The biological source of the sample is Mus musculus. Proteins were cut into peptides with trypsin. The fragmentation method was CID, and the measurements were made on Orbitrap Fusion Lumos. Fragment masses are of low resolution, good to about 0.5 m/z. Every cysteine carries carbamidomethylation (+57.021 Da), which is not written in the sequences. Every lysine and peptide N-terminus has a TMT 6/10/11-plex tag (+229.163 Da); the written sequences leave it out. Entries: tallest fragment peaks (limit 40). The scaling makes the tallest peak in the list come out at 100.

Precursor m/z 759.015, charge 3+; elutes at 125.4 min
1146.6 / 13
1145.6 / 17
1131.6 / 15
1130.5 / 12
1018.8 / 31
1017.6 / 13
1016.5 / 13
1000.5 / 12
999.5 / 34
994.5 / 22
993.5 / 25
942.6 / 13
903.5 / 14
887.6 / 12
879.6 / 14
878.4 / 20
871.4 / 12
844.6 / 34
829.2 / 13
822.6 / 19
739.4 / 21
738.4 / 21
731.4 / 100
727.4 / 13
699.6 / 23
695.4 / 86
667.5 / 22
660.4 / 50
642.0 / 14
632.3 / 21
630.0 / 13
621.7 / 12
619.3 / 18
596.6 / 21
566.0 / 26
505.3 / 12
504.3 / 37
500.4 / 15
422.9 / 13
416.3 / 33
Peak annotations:
- b2, 504.3
- b7-NH3, 999.5
- y9²⁺, 566.0
- y8, 993.5
- b10²⁺, 699.6
- y5, 632.3
- y7, 878.4
- b12²⁺, 822.6
- b3, 619.3
- b8, 1145.6
- b6, 903.5
- b9²⁺, 642.0
- b7, 1016.5
- b8 iso1, 1146.6
- y14²⁺, 829.2
- y9, 1130.5
- b2 iso1, 505.3
Putative peptide: NCDVQGLEHDMDEINTR (confidence 99%)
Modified residues: only the fixed ones
Theoretical neutral mass: 2274.0208 Da
Share of listed intensity explained: 36%
Cleavages seen: 8 of 16
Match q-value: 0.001
Protein: Microtubule-actin cross-linking factor 1, isoforms 6/7 (Macf1, Q69ZZ9)
Residues: 1121-1137
Taxon: Mus musculus
Observed mass: 2274.023 Da
Order taken from the database: N1-C2, V4-G6, M11-D12, E13-R17